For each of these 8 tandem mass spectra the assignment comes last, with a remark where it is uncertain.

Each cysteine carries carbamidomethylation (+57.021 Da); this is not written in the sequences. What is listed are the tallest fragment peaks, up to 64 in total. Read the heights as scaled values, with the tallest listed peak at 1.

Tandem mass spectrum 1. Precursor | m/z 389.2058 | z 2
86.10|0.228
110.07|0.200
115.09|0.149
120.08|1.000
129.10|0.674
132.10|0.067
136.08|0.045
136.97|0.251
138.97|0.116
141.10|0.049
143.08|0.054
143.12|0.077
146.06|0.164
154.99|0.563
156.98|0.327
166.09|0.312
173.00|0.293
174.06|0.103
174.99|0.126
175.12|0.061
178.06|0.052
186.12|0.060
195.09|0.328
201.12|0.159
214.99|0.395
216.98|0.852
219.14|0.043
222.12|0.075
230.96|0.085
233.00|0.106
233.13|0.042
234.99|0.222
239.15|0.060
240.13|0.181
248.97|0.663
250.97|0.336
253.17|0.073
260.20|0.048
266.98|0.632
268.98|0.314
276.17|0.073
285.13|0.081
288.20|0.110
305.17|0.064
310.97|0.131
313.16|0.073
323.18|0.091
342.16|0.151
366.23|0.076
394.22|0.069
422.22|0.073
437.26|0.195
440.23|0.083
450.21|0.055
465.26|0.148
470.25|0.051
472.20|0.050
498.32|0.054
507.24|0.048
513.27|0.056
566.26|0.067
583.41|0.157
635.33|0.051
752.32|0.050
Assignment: AAKGHFF, very likely
Error: +0.1 ppm
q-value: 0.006
Species: Caenorhabditis elegans
Fragment assignments:
86.10|0.228 (unknown)
110.07|0.200 (imm. H)
115.09|0.149 (a2)
120.08|1.000 (imm. F)
129.10|0.674 (unknown)
132.10|0.067 (unknown)
136.08|0.045 (unknown)
136.97|0.251 (unknown)
138.97|0.116 (unknown)
141.10|0.049 (unknown)
143.08|0.054 (b2)
143.12|0.077 (unknown)
146.06|0.164 (unknown)
154.99|0.563 (unknown)
156.98|0.327 (unknown)
166.09|0.312 (y1)
173.00|0.293 (unknown)
174.06|0.103 (unknown)
174.99|0.126 (unknown)
175.12|0.061 (unknown)
178.06|0.052 (unknown)
186.12|0.060 (unknown)
195.09|0.328 (unknown)
201.12|0.159 (unknown)
214.99|0.395 (unknown)
216.98|0.852 (unknown)
219.14|0.043 (unknown)
222.12|0.075 (unknown)
230.96|0.085 (unknown)
233.00|0.106 (unknown)
233.13|0.042 (b5^2)
234.99|0.222 (unknown)
239.15|0.060 (unknown)
240.13|0.181 (unknown)
248.97|0.663 (unknown)
250.97|0.336 (unknown)
253.17|0.073 (b3-H2O)
260.20|0.048 (unknown)
266.98|0.632 (unknown)
268.98|0.314 (unknown)
276.17|0.073 (unknown)
285.13|0.081 (unknown)
288.20|0.110 (unknown)
305.17|0.064 (unknown)
310.97|0.131 (unknown)
313.16|0.073 (y2)
323.18|0.091 (unknown)
342.16|0.151 (unknown)
366.23|0.076 (unknown)
394.22|0.069 (unknown)
422.22|0.073 (unknown)
437.26|0.195 (a5)
440.23|0.083 (unknown)
450.21|0.055 (y3)
465.26|0.148 (b5)
470.25|0.051 (unknown)
472.20|0.050 (unknown)
498.32|0.054 (unknown)
507.24|0.048 (y4)
513.27|0.056 (unknown)
566.26|0.067 (unknown)
583.41|0.157 (unknown)
635.33|0.051 (y5)
752.32|0.050 (unknown)

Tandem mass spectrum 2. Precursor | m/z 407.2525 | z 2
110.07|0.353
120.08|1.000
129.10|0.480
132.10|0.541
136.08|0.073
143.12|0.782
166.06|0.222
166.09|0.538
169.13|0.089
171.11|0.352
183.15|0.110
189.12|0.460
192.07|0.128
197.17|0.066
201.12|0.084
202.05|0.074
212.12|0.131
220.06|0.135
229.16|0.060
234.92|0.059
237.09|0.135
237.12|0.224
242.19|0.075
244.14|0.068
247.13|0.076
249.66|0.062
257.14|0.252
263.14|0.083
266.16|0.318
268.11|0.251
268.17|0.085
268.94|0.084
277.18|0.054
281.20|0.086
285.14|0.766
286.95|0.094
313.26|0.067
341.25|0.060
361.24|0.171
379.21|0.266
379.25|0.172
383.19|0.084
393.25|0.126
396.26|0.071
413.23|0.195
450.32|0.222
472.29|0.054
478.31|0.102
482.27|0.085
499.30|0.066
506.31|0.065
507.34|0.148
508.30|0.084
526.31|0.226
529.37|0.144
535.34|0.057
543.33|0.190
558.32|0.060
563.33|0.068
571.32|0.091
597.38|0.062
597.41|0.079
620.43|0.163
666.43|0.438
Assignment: FHKIVGL, very likely
Error: -0.5 ppm
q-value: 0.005
Species: Caenorhabditis elegans
Fragment assignments:
110.07|0.353 (imm. H)
120.08|1.000 (imm. F)
129.10|0.480 (unknown)
132.10|0.541 (y1)
136.08|0.073 (unknown)
143.12|0.782 (unknown)
166.06|0.222 (unknown)
166.09|0.538 (unknown)
169.13|0.089 (unknown)
171.11|0.352 (y2-H2O)
183.15|0.110 (unknown)
189.12|0.460 (y2)
192.07|0.128 (unknown)
197.17|0.066 (unknown)
201.12|0.084 (unknown)
202.05|0.074 (unknown)
212.12|0.131 (unknown)
220.06|0.135 (unknown)
229.16|0.060 (unknown)
234.92|0.059 (unknown)
237.09|0.135 (unknown)
237.12|0.224 (unknown)
242.19|0.075 (unknown)
244.14|0.068 (unknown)
247.13|0.076 (unknown)
249.66|0.062 (unknown)
257.14|0.252 (a2)
263.14|0.083 (unknown)
266.16|0.318 (unknown)
268.11|0.251 (unknown)
268.17|0.085 (unknown)
268.94|0.084 (unknown)
277.18|0.054 (unknown)
281.20|0.086 (unknown)
285.14|0.766 (b2)
286.95|0.094 (unknown)
313.26|0.067 (unknown)
341.25|0.060 (internal KIV)
361.24|0.171 (unknown)
379.21|0.266 (unknown)
379.25|0.172 (internal HKI)
383.19|0.084 (unknown)
393.25|0.126 (unknown)
396.26|0.071 (unknown)
413.23|0.195 (b3)
450.32|0.222 (unknown)
472.29|0.054 (unknown)
478.31|0.102 (internal HKIV)
482.27|0.085 (unknown)
499.30|0.066 (unknown)
506.31|0.065 (unknown)
507.34|0.148 (unknown)
508.30|0.084 (b4-H2O)
526.31|0.226 (b4)
529.37|0.144 (y5)
535.34|0.057 (unknown)
543.33|0.190 (unknown)
558.32|0.060 (unknown)
563.33|0.068 (unknown)
571.32|0.091 (unknown)
597.38|0.062 (unknown)
597.41|0.079 (unknown)
620.43|0.163 (unknown)
666.43|0.438 (y6)

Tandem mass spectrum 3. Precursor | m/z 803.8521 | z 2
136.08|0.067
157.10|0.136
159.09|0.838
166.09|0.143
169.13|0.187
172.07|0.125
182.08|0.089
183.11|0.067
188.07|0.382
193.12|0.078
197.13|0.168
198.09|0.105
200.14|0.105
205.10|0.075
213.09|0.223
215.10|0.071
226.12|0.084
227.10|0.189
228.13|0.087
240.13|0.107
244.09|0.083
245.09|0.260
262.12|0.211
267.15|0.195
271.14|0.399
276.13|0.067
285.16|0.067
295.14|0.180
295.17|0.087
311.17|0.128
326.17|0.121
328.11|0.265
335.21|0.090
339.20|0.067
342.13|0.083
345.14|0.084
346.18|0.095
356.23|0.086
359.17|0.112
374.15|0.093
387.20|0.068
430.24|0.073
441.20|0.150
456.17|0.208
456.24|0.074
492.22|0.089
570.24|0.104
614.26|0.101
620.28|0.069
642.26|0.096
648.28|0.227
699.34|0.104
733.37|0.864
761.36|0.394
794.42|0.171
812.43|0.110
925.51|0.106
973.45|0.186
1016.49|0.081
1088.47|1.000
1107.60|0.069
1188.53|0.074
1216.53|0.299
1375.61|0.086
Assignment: TERTCIPDDQWW, near certain
Error: +0.9 ppm
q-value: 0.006
Species: Caenorhabditis elegans
Fragment assignments:
136.08|0.067 (unknown)
157.10|0.136 (unknown)
159.09|0.838 (imm. W)
166.09|0.143 (unknown)
169.13|0.187 (unknown)
172.07|0.125 (unknown)
182.08|0.089 (unknown)
183.11|0.067 (unknown)
188.07|0.382 (unknown)
193.12|0.078 (unknown)
197.13|0.168 (unknown)
198.09|0.105 (unknown)
200.14|0.105 (unknown)
205.10|0.075 (y1)
213.09|0.223 (b2-H2O)
215.10|0.071 (unknown)
226.12|0.084 (unknown)
227.10|0.189 (unknown)
228.13|0.087 (unknown)
240.13|0.107 (unknown)
244.09|0.083 (unknown)
245.09|0.260 (unknown)
262.12|0.211 (unknown)
267.15|0.195 (unknown)
271.14|0.399 (unknown)
276.13|0.067 (unknown)
285.16|0.067 (unknown)
295.14|0.180 (unknown)
295.17|0.087 (unknown)
311.17|0.128 (unknown)
326.17|0.121 (internal IPD)
328.11|0.265 (internal PDD)
335.21|0.090 (unknown)
339.20|0.067 (unknown)
342.13|0.083 (unknown)
345.14|0.084 (unknown)
346.18|0.095 (unknown)
356.23|0.086 (unknown)
359.17|0.112 (unknown)
374.15|0.093 (unknown)
387.20|0.068 (b3)
430.24|0.073 (unknown)
441.20|0.150 (internal IPDD)
456.17|0.208 (internal PDDQ)
456.24|0.074 (unknown)
492.22|0.089 (unknown)
570.24|0.104 (unknown)
614.26|0.101 (unknown)
620.28|0.069 (a5)
642.26|0.096 (internal PDDQW)
648.28|0.227 (b5)
699.34|0.104 (unknown)
733.37|0.864 (a6)
761.36|0.394 (b6)
794.42|0.171 (unknown)
812.43|0.110 (unknown)
925.51|0.106 (unknown)
973.45|0.186 (b8)
1016.49|0.081 (unknown)
1088.47|1.000 (b9)
1107.60|0.069 (unknown)
1188.53|0.074 (a10)
1216.53|0.299 (b10)
1375.61|0.086 (unknown)

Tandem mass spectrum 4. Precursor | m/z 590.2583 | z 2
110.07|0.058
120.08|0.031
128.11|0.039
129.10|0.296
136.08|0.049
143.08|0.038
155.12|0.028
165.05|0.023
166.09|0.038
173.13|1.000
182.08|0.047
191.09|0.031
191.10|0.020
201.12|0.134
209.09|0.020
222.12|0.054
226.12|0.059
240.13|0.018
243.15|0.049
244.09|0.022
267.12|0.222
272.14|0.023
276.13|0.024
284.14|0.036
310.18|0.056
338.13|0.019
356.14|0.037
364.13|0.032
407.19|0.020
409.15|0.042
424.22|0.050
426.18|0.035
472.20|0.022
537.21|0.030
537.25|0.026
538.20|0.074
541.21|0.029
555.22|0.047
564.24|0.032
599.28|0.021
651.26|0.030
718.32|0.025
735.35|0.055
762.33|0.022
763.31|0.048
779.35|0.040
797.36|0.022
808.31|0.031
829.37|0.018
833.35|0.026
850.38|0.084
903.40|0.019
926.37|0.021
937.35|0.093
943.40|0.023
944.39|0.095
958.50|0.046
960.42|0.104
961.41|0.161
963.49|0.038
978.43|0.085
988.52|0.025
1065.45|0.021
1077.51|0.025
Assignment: no peptide assigned

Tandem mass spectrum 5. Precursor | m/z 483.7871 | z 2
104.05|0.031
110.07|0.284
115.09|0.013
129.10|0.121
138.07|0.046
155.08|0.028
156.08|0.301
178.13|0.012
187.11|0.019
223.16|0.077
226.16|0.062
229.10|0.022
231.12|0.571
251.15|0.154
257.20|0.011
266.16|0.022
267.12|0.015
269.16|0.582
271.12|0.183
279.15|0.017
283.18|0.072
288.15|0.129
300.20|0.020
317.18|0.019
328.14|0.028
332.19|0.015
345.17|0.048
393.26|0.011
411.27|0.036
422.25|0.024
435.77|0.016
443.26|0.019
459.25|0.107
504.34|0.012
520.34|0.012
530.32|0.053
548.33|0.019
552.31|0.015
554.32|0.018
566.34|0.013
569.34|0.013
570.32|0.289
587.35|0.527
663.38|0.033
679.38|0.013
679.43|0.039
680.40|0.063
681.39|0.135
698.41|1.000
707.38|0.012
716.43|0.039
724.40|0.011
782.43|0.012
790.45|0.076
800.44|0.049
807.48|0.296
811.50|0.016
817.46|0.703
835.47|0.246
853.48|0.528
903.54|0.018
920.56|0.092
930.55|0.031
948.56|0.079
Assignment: MRGPKKHL, very likely
Error: +0.4 ppm
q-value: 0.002
Species: Caenorhabditis elegans
Fragment assignments:
104.05|0.031 (imm. M)
110.07|0.284 (imm. H)
115.09|0.013 (unknown)
129.10|0.121 (unknown)
138.07|0.046 (unknown)
155.08|0.028 (internal GP)
156.08|0.301 (unknown)
178.13|0.012 (unknown)
187.11|0.019 (unknown)
223.16|0.077 (unknown)
226.16|0.062 (internal PK)
229.10|0.022 (unknown)
231.12|0.571 (unknown)
251.15|0.154 (y2-H2O)
257.20|0.011 (internal KK)
266.16|0.022 (internal KH)
267.12|0.015 (unknown)
269.16|0.582 (y2)
271.12|0.183 (b2-NH3)
279.15|0.017 (unknown)
283.18|0.072 (internal GPK)
288.15|0.129 (b2)
300.20|0.020 (unknown)
317.18|0.019 (a3)
328.14|0.028 (b3-NH3)
332.19|0.015 (unknown)
345.17|0.048 (b3)
393.26|0.011 (unknown)
411.27|0.036 (internal GPKK)
422.25|0.024 (unknown)
435.77|0.016 (unknown)
443.26|0.019 (unknown)
459.25|0.107 (unknown)
504.34|0.012 (unknown)
520.34|0.012 (unknown)
530.32|0.053 (unknown)
548.33|0.019 (unknown)
552.31|0.015 (b5-H2O)
554.32|0.018 (unknown)
566.34|0.013 (unknown)
569.34|0.013 (unknown)
570.32|0.289 (b5)
587.35|0.527 (unknown)
663.38|0.033 (unknown)
679.38|0.013 (unknown)
679.43|0.039 (y6)
680.40|0.063 (b6-H2O)
681.39|0.135 (b6-NH3)
698.41|1.000 (b6)
707.38|0.012 (unknown)
716.43|0.039 (unknown)
724.40|0.011 (unknown)
782.43|0.012 (unknown)
790.45|0.076 (unknown)
800.44|0.049 (unknown)
807.48|0.296 (a7)
811.50|0.016 (unknown)
817.46|0.703 (b7-H2O)
835.47|0.246 (b7)
853.48|0.528 (unknown)
903.54|0.018 (unknown)
920.56|0.092 (unknown)
930.55|0.031 (unknown)
948.56|0.079 (unknown)

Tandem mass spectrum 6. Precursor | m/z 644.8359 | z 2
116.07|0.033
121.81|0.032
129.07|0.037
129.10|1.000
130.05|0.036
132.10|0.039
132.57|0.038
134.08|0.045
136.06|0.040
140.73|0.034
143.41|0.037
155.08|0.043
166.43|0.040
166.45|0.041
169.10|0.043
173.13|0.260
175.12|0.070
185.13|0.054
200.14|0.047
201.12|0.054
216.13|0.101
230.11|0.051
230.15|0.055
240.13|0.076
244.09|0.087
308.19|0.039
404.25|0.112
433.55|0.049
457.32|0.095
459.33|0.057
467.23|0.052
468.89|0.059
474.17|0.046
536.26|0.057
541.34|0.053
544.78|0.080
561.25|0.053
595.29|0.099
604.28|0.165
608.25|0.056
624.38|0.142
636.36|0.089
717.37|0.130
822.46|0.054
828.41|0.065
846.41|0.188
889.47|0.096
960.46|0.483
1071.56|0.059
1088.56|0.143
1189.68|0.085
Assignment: VTKNELHREY, near certain
Error: +0.1 ppm
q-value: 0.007
Species: Caenorhabditis elegans
Fragment assignments:
116.07|0.033 (unknown)
121.81|0.032 (unknown)
129.07|0.037 (unknown)
129.10|1.000 (unknown)
130.05|0.036 (unknown)
132.10|0.039 (unknown)
132.57|0.038 (unknown)
134.08|0.045 (unknown)
136.06|0.040 (unknown)
140.73|0.034 (unknown)
143.41|0.037 (unknown)
155.08|0.043 (unknown)
166.43|0.040 (unknown)
166.45|0.041 (unknown)
169.10|0.043 (unknown)
173.13|0.260 (a2)
175.12|0.070 (unknown)
185.13|0.054 (unknown)
200.14|0.047 (unknown)
201.12|0.054 (b2)
216.13|0.101 (unknown)
230.11|0.051 (unknown)
230.15|0.055 (unknown)
240.13|0.076 (unknown)
244.09|0.087 (unknown)
308.19|0.039 (unknown)
404.25|0.112 (unknown)
433.55|0.049 (unknown)
457.32|0.095 (unknown)
459.33|0.057 (unknown)
467.23|0.052 (y3)
468.89|0.059 (unknown)
474.17|0.046 (unknown)
536.26|0.057 (y8-NH3^2)
541.34|0.053 (unknown)
544.78|0.080 (y8^2)
561.25|0.053 (unknown)
595.29|0.099 (y9^2)
604.28|0.165 (y4)
608.25|0.056 (unknown)
624.38|0.142 (unknown)
636.36|0.089 (unknown)
717.37|0.130 (y5)
822.46|0.054 (unknown)
828.41|0.065 (y6-H2O)
846.41|0.188 (y6)
889.47|0.096 (unknown)
960.46|0.483 (y7)
1071.56|0.059 (unknown)
1088.56|0.143 (y8)
1189.68|0.085 (unknown)

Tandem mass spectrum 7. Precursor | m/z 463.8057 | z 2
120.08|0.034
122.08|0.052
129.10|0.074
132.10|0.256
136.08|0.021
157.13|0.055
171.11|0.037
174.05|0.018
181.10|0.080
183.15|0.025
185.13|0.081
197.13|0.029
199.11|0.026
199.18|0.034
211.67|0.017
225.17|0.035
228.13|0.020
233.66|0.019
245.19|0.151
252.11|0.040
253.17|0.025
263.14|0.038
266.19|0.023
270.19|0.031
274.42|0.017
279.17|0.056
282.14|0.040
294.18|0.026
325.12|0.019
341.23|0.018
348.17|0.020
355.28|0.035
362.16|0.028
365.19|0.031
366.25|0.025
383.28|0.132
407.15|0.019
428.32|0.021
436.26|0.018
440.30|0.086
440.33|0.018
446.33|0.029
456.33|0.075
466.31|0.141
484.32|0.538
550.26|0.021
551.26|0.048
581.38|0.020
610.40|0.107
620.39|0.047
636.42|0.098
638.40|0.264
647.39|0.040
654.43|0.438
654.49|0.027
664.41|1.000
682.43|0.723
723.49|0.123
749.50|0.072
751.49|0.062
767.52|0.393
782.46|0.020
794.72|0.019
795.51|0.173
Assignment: RIITPTLL, very likely
Error: +0.9 ppm
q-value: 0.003
Species: Caenorhabditis elegans
Fragment assignments:
120.08|0.034 (unknown)
122.08|0.052 (unknown)
129.10|0.074 (unknown)
132.10|0.256 (y1)
136.08|0.021 (unknown)
157.13|0.055 (unknown)
171.11|0.037 (internal TP-CO)
174.05|0.018 (unknown)
181.10|0.080 (internal TP-H2O)
183.15|0.025 (unknown)
185.13|0.081 (unknown)
197.13|0.029 (unknown)
199.11|0.026 (internal TP)
199.18|0.034 (unknown)
211.67|0.017 (unknown)
225.17|0.035 (unknown)
228.13|0.020 (unknown)
233.66|0.019 (b4-H2O^2)
245.19|0.151 (y2)
252.11|0.040 (unknown)
253.17|0.025 (b2-NH3)
263.14|0.038 (unknown)
266.19|0.023 (unknown)
270.19|0.031 (b2)
274.42|0.017 (unknown)
279.17|0.056 (unknown)
282.14|0.040 (unknown)
294.18|0.026 (unknown)
325.12|0.019 (unknown)
341.23|0.018 (unknown)
348.17|0.020 (unknown)
355.28|0.035 (a3)
362.16|0.028 (unknown)
365.19|0.031 (unknown)
366.25|0.025 (b3-NH3)
383.28|0.132 (b3)
407.15|0.019 (unknown)
428.32|0.021 (unknown)
436.26|0.018 (unknown)
440.30|0.086 (unknown)
440.33|0.018 (unknown)
446.33|0.029 (unknown)
456.33|0.075 (a4)
466.31|0.141 (b4-H2O)
484.32|0.538 (b4)
550.26|0.021 (unknown)
551.26|0.048 (unknown)
581.38|0.020 (b5)
610.40|0.107 (unknown)
620.39|0.047 (unknown)
636.42|0.098 (unknown)
638.40|0.264 (unknown)
647.39|0.040 (unknown)
654.43|0.438 (a6)
654.49|0.027 (unknown)
664.41|1.000 (b6-H2O)
682.43|0.723 (b6)
723.49|0.123 (unknown)
749.50|0.072 (unknown)
751.49|0.062 (unknown)
767.52|0.393 (a7)
782.46|0.020 (unknown)
794.72|0.019 (unknown)
795.51|0.173 (b7)

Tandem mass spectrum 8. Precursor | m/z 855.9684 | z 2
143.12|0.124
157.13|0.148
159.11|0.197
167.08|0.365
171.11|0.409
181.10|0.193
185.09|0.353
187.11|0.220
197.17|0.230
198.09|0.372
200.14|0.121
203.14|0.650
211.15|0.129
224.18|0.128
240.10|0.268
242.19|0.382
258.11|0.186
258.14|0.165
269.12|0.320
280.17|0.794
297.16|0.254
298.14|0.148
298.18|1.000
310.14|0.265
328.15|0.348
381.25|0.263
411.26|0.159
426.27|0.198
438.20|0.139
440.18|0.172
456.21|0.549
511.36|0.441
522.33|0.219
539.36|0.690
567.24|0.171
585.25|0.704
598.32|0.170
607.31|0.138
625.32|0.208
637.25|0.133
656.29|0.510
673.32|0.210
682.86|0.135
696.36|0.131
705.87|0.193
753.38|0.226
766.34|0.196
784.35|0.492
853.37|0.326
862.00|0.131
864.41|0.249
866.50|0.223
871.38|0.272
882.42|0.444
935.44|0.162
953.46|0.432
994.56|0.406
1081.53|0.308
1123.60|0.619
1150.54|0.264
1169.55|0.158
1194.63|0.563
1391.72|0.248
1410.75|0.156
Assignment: KIPSLPTEQEAQSVAL, near certain
Error: +1.3 ppm
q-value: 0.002
Species: Caenorhabditis elegans
Fragment assignments:
143.12|0.124 (unknown)
157.13|0.148 (unknown)
159.11|0.197 (unknown)
167.08|0.365 (unknown)
171.11|0.409 (unknown)
181.10|0.193 (unknown)
185.09|0.353 (unknown)
187.11|0.220 (unknown)
197.17|0.230 (unknown)
198.09|0.372 (unknown)
200.14|0.121 (unknown)
203.14|0.650 (y2)
211.15|0.129 (unknown)
224.18|0.128 (b2-H2O)
240.10|0.268 (unknown)
242.19|0.382 (b2)
258.11|0.186 (unknown)
258.14|0.165 (internal SVA)
269.12|0.320 (unknown)
280.17|0.794 (internal IPS-H2O)
297.16|0.254 (unknown)
298.14|0.148 (unknown)
298.18|1.000 (internal IPS)
310.14|0.265 (internal PTE-H2O)
328.15|0.348 (internal PTE)
381.25|0.263 (unknown)
411.26|0.159 (internal IPSL)
426.27|0.198 (b4)
438.20|0.139 (unknown)
440.18|0.172 (unknown)
456.21|0.549 (internal PTEQ)
511.36|0.441 (a5)
522.33|0.219 (b5-NH3)
539.36|0.690 (b5)
567.24|0.171 (unknown)
585.25|0.704 (internal PTEQE)
598.32|0.170 (unknown)
607.31|0.138 (unknown)
625.32|0.208 (internal PSLPTE)
637.25|0.133 (unknown)
656.29|0.510 (internal PTEQEA)
673.32|0.210 (unknown)
682.86|0.135 (unknown)
696.36|0.131 (b13-H2O^2)
705.87|0.193 (unknown)
753.38|0.226 (unknown)
766.34|0.196 (unknown)
784.35|0.492 (unknown)
853.37|0.326 (unknown)
862.00|0.131 (unknown)
864.41|0.249 (unknown)
866.50|0.223 (b8)
871.38|0.272 (unknown)
882.42|0.444 (unknown)
935.44|0.162 (unknown)
953.46|0.432 (unknown)
994.56|0.406 (b9)
1081.53|0.308 (unknown)
1123.60|0.619 (b10)
1150.54|0.264 (unknown)
1169.55|0.158 (unknown)
1194.63|0.563 (b11)
1391.72|0.248 (b13-H2O)
1410.75|0.156 (unknown)

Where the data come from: The biological source of the sample is Caenorhabditis elegans. The protein sample was treated with chymotrypsin for digestion.